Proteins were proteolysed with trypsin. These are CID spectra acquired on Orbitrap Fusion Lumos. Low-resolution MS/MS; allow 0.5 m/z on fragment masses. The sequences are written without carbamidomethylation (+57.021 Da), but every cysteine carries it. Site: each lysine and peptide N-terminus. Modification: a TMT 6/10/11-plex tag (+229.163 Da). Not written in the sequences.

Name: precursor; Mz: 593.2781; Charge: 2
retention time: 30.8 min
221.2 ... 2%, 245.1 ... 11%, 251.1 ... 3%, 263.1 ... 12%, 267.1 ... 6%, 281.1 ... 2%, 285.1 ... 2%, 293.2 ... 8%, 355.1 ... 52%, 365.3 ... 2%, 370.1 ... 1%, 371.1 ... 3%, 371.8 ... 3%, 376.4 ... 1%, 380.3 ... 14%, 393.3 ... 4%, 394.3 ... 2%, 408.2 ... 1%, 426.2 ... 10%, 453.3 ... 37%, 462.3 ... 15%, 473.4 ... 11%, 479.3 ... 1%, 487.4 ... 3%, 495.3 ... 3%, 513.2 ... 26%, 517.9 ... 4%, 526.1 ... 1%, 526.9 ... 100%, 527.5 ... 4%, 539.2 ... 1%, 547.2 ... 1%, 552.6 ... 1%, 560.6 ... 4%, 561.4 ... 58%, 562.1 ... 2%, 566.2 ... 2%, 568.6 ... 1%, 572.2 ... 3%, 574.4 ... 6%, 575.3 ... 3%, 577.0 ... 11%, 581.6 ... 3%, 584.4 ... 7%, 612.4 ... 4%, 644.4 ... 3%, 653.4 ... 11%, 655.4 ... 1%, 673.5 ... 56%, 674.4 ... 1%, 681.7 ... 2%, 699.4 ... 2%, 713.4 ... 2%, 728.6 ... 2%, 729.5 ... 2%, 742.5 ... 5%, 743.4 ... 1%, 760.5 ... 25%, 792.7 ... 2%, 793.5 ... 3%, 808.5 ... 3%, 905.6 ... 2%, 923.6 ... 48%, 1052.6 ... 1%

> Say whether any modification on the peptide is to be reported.
No.

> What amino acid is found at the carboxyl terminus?
Aspartate, D.

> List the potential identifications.
GDATVSYED
Probability: 0.99
Close rivals: none close

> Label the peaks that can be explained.
263.1 [y2] | 426.2 [y3] | 513.2 [y4] | 612.4 [y5] | 473.4 [b3] | 574.4 [b4] | 673.5 [b5] | 760.5 [b6] | 923.6 [b7] | 1052.6 [b8] | 245.1 [y2-18] | 495.3 [y4-18] | 742.5 [b6-18] | 584.4 [prec-18(2+)] | 575.3 [b4 13C] | 674.4 [b5 13C] | 743.4 [b6-18 13C]

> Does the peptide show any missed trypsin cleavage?
It has none.

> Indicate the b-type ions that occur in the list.
b3, b4, b5, b6, b7 and b8.